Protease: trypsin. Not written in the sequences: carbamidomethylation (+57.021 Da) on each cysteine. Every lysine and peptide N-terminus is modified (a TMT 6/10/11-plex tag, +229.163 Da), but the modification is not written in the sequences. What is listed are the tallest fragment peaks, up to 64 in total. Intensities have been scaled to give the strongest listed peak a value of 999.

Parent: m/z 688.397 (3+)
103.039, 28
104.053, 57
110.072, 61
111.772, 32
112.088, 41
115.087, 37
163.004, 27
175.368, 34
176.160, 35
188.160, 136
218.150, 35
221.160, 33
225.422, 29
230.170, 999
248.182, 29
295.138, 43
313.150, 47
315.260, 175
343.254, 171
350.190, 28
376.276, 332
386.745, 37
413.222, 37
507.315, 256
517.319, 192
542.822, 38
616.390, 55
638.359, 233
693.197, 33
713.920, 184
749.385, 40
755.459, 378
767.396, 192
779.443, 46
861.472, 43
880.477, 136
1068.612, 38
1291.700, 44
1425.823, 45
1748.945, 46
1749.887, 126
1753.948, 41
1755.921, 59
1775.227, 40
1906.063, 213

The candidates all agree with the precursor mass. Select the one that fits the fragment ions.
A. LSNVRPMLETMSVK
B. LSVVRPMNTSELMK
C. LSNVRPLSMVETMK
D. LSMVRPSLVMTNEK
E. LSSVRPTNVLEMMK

The answer is LSSVRPTNVLEMMK, option E. Matched ions (b and y): 2 for A, 3 for B, 3 for C, 2 for D and 12 for E.

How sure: 99%
Labelled peaks:
230.170  whole tag
755.459  b_5-NH3
376.276  y_1
507.315  y_2
638.359  y_3
767.396  y_4
517.319  b_3
315.260  a_1
343.254  b_1
880.477  y_5
104.053  immonium M
616.390  b_4
313.150  int PTN
1425.823  b_11
1291.700  y_9
295.138  int PTN-H2O
112.088  immonium R-NH3
749.385  y_4-H2O
542.822  b_8^2+
386.745  b_5^2+